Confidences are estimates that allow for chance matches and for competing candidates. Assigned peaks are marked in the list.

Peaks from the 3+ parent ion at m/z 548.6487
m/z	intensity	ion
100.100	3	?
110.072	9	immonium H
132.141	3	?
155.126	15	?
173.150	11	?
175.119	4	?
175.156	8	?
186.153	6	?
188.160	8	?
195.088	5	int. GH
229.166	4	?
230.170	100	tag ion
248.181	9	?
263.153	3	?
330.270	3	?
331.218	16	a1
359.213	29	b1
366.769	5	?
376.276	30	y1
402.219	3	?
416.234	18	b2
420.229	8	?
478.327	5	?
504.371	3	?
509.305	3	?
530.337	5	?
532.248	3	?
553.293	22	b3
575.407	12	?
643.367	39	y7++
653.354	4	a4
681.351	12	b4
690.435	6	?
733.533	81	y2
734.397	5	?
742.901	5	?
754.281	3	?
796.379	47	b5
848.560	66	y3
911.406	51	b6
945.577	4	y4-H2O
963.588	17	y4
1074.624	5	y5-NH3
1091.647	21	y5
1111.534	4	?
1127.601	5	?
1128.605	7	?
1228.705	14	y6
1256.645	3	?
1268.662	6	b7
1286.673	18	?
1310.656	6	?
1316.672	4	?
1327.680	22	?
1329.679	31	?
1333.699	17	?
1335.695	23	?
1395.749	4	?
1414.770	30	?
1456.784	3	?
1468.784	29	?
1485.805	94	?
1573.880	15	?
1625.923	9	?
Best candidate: [TMT6plex]-EGHQDDK[TMT6plex]K[TMT6plex] [secure]
Modifications: a TMT 6/10/11-plex tag on the N-terminus, a TMT 6/10/11-plex tag on K7 and a TMT 6/10/11-plex tag on K8
Mass error: -0.3 ppm
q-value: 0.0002
Precursor neutral mass: 1642.924 Da

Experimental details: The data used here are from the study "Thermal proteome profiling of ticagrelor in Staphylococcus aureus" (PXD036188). This sample is of Staphylococcus aureus origin. Experimental condition: tmt mix: ticagrelor doses and temperatures (2D thermal proteome profiling). Proteolysis was carried out with trypsin. Instrument | Q Exactive.